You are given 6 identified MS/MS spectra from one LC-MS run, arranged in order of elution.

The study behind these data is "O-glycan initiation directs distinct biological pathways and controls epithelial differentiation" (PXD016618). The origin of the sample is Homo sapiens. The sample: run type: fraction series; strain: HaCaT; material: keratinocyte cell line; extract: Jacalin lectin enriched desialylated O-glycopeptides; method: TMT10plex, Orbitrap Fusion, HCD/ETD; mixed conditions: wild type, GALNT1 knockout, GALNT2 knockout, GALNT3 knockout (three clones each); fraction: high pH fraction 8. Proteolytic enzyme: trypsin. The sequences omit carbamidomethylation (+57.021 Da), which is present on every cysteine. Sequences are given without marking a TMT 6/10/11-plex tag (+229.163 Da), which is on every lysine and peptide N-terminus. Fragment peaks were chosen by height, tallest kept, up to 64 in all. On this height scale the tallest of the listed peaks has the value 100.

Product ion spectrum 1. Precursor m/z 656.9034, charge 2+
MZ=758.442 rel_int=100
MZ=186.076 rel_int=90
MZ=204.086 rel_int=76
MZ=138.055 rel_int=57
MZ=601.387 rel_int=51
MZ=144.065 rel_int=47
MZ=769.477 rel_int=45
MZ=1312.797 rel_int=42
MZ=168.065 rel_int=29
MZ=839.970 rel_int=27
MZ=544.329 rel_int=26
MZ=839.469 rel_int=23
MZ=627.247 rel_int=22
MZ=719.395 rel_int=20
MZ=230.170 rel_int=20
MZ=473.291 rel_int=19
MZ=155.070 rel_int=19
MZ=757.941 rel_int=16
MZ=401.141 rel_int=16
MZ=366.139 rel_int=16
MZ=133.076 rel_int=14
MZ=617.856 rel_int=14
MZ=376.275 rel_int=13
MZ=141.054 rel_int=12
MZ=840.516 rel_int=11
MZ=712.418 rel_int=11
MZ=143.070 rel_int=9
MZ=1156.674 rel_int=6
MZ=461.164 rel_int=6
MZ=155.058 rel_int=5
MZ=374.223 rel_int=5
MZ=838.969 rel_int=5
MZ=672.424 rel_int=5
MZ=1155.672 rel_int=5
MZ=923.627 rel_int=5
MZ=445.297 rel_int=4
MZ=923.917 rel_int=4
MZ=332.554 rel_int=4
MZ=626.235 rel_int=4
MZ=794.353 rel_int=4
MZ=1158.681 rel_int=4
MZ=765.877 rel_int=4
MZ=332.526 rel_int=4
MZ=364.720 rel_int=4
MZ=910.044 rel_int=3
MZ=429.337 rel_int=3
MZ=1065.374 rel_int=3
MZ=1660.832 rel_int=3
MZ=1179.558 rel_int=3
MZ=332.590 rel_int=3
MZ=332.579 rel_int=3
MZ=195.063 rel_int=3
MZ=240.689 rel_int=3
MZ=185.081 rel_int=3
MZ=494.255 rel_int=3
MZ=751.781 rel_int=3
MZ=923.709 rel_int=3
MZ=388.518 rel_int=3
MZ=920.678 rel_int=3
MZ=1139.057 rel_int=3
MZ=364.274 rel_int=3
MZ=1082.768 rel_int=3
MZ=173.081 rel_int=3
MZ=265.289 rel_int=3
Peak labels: 601.387 is y4; 769.477 is y6; 1312.797 is parent; 544.329 is b4; 230.170 is intact tag; 473.291 is b3; 376.275 is y1; 840.516 is y7; 712.418 is b6; 374.223 is b2; 672.424 is y5; 445.297 is a3
ID: GSVAPAPGAK [99%]
Mods: only the fixed ones
Error: +0.5 ppm
Protein's organism: Homo sapiens

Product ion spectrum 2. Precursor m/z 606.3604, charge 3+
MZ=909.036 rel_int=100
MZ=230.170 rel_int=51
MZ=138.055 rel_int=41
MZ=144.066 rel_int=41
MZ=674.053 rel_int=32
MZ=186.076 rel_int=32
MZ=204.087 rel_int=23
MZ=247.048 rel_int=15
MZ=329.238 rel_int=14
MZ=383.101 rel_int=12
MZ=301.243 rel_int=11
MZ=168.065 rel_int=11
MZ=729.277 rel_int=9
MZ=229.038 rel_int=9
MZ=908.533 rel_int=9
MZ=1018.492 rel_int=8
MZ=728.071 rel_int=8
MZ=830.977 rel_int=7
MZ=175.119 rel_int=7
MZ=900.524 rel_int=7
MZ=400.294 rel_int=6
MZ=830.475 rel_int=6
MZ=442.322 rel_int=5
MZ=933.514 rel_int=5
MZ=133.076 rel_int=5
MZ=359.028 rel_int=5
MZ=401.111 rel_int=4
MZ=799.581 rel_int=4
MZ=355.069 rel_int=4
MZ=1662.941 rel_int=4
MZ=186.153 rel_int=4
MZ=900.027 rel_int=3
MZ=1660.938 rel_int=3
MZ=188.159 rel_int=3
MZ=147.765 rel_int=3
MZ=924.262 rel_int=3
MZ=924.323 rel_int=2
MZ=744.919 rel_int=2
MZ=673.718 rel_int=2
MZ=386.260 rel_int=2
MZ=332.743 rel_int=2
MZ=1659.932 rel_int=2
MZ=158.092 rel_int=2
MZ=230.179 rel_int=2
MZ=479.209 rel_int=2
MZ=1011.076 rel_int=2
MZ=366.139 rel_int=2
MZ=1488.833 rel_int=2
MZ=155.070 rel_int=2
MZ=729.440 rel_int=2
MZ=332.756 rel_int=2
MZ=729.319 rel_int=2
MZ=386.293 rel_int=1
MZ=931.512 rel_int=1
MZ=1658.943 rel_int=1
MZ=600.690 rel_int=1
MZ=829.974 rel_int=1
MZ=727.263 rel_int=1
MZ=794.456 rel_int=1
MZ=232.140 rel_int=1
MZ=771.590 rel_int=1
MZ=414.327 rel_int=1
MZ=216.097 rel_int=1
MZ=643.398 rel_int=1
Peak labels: 909.036 is parent++; 230.170 is intact tag; 329.238 is b1; 301.243 is a1; 1018.492 is y10; 175.119 is y1; 400.294 is b3++; 442.322 is b2; 799.581 is b3; 744.919 is y12++; 158.092 is y1-NH3; 1488.833 is y12; 729.440 is b10++; 600.690 is parent-NH3+++; 232.140 is y2; 771.590 is a3; 414.327 is a2; 643.398 is b8++
ID: VIKPTSSNTAQGR [90%]
Mods: only the fixed ones
Error: +1.2 ppm
Protein's organism: Homo sapiens

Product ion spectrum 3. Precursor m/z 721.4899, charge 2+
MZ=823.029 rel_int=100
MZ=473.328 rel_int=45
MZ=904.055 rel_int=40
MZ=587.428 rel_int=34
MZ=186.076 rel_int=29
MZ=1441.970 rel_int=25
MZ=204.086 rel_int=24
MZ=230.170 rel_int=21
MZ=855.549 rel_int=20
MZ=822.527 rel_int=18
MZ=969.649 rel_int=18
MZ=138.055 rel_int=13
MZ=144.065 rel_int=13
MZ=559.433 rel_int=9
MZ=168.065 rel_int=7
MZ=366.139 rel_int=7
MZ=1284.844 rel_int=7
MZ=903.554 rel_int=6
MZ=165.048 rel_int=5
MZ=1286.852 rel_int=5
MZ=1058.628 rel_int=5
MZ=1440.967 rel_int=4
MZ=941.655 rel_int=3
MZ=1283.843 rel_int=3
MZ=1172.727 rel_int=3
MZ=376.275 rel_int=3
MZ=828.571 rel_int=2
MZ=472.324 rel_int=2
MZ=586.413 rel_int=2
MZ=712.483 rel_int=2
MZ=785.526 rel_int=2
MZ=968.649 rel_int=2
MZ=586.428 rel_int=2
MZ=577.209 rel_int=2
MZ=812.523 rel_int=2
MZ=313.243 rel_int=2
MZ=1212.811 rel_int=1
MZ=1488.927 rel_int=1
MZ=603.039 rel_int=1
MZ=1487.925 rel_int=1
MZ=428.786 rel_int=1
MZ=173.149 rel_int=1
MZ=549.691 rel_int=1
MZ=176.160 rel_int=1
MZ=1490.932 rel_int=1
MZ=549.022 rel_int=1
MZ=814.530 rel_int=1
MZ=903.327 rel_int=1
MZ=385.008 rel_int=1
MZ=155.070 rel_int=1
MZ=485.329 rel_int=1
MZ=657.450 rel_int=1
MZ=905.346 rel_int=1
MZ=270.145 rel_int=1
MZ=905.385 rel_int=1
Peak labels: 473.328 is y2; 587.428 is b1; 1441.970 is parent; 230.170 is intact tag; 855.549 is y6; 969.649 is b5; 559.433 is a1; 941.655 is a5; 376.275 is y1; 586.413 is y3; 712.483 is parent-H2O++; 785.526 is b3; 428.786 is b4++; 485.329 is b5++; 657.450 is y4; 270.145 is int PTA
ID: KPTAIPK [90%]
Mods: only the fixed ones
Error: +1.1 ppm
Protein's organism: Homo sapiens

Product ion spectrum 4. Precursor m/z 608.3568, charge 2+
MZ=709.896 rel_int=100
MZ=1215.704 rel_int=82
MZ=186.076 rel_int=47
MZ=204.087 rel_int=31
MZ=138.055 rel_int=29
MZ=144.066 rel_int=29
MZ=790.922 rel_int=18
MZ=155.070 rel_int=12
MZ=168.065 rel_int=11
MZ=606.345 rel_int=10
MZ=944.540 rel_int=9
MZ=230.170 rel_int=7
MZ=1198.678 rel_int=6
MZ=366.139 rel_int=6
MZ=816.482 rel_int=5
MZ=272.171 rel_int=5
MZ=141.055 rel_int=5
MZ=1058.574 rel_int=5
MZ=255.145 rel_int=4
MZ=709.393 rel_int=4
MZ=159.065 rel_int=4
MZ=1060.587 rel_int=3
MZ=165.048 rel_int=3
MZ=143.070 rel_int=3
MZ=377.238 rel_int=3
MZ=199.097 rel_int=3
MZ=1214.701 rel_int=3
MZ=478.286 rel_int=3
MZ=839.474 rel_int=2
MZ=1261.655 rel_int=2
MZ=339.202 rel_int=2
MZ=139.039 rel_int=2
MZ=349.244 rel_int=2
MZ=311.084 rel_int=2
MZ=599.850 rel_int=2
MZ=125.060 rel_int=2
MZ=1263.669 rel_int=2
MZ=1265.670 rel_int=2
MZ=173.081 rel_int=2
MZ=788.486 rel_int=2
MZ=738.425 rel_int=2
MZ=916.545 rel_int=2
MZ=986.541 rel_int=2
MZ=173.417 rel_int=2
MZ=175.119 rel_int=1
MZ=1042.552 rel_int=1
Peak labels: 1215.704 is parent; 606.345 is b3; 944.540 is b6; 230.170 is intact tag; 816.482 is b5; 272.171 is y2; 255.145 is y2-NH3; 377.238 is b1; 478.286 is b2; 839.474 is y7; 349.244 is a1; 788.486 is a5; 738.425 is y6; 916.545 is a6; 175.119 is y1
ID: FTQPLQPR [90%]
Mods: only the fixed ones
Error: +1.3 ppm
Protein's organism: Homo sapiens

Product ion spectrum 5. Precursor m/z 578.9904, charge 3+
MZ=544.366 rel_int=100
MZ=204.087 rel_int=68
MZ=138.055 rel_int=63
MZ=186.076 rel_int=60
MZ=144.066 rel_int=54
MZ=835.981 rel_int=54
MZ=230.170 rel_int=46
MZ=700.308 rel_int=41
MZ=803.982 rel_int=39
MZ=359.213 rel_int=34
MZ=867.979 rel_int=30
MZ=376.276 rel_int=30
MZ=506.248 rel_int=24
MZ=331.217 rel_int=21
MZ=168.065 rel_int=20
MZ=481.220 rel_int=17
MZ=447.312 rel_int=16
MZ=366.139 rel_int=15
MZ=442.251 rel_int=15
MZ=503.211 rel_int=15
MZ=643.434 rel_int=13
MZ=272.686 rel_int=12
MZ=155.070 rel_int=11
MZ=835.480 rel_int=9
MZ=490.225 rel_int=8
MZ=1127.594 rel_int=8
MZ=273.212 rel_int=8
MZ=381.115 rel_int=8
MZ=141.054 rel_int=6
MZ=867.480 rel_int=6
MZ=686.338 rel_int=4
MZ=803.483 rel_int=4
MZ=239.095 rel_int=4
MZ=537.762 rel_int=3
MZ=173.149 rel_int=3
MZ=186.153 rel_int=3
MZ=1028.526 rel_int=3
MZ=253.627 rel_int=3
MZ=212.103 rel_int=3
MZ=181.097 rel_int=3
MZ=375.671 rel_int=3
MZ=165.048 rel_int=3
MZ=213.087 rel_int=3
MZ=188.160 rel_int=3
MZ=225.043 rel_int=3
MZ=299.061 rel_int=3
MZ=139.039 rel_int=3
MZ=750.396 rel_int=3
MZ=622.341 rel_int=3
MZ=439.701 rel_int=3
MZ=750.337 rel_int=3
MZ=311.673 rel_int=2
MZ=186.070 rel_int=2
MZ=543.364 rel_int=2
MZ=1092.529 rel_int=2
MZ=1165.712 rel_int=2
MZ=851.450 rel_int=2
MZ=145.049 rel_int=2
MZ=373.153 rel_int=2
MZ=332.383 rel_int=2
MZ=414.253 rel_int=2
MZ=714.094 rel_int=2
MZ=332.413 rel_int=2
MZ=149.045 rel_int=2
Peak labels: 544.366 is y3; 230.170 is intact tag; 359.213 is b1; 867.979 is parent++; 376.276 is y1; 506.248 is b2; 331.217 is a1; 447.312 is y2; 442.251 is b2-CH4SO; 643.434 is y4; 272.686 is y3++; 1127.594 is b8-CH4SO; 686.338 is b4-CH4SO; 1028.526 is b7-CH4SO; 750.337 is b4; 1092.529 is b7; 1165.712 is y9-CH4SO; 373.153 is int PM(+15.99)Q
ID: EM(+15.99)PM(+15.99)QTLVPAK [99%]
Mods: oxidation on M2 and oxidation on M4
Error: +1.8 ppm
Protein's organism: Homo sapiens

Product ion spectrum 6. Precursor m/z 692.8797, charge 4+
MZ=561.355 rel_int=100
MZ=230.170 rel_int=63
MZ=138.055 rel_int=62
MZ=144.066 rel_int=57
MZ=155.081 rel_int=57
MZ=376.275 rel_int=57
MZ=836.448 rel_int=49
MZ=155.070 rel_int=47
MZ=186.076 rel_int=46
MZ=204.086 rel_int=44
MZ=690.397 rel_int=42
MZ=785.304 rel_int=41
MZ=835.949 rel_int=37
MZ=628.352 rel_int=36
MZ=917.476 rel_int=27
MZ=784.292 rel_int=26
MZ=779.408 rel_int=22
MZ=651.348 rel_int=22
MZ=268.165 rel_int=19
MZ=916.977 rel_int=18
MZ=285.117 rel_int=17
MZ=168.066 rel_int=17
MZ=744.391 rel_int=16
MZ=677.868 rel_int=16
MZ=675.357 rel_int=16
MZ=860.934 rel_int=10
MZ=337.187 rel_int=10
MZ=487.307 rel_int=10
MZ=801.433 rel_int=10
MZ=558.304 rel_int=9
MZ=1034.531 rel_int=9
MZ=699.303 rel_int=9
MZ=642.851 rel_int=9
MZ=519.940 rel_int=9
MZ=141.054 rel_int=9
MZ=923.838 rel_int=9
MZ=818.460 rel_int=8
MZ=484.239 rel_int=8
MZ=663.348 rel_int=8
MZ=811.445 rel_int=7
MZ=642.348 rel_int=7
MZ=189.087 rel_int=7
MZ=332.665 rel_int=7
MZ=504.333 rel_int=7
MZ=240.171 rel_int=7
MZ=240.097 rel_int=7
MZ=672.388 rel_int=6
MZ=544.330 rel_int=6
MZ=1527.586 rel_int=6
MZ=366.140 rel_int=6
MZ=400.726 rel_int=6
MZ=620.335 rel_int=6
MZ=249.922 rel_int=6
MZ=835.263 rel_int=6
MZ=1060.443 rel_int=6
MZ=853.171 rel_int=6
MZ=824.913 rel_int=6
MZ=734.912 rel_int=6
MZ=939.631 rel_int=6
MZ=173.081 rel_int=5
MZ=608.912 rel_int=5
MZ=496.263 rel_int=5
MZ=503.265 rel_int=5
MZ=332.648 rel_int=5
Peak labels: 561.355 is y3; 230.170 is intact tag; 376.275 is y1; 690.397 is y4; 651.348 is y10++; 268.165 is int LPG; 677.868 is b11++; 337.187 is y4-NH3++; 487.307 is y2-NH3; 801.433 is y5-NH3; 1034.531 is y7; 642.851 is b10++ isotope; 818.460 is y5; 484.239 is int PGLSE; 811.445 is b14++; 642.348 is b10++; 504.333 is y2; 672.388 is y4-H2O; 544.330 is y3-NH3; 400.726 is y5-H2O++
ID: SSSSRTPLTHALPGLSEQEGQK [90%]
Mods: only the fixed ones
Error: +1.0 ppm
Protein's organism: Homo sapiens